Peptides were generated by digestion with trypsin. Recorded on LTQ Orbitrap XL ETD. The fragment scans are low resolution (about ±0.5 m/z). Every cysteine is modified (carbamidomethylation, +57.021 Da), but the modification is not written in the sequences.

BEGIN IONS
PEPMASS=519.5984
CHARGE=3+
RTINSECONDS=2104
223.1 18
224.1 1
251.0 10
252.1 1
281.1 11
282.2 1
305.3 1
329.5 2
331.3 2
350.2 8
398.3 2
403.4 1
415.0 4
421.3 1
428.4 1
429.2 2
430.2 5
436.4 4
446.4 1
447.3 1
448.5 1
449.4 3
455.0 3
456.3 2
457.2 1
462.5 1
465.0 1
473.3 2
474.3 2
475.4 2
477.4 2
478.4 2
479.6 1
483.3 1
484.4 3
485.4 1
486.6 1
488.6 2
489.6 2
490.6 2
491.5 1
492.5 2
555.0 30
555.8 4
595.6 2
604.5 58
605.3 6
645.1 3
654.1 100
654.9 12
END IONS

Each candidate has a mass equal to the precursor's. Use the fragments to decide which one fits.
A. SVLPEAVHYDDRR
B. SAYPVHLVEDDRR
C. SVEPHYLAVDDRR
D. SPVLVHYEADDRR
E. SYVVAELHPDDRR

Final answer: E, SYVVAELHPDDRR. For the b and y ions, the match counts are 5 for A, 6 for B, 6 for C, 7 for D and 14 for E.

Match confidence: 0.99
Fragment ions: y2 (331.3), y4 2+ (281.1), y7 2+ (455.0), y9 2+ (555.0), y10 2+ (604.5), y11 2+ (654.1), y11 3+ (436.4), b2 (251.0), b3 (350.2), b4 (449.4), a2 (223.1)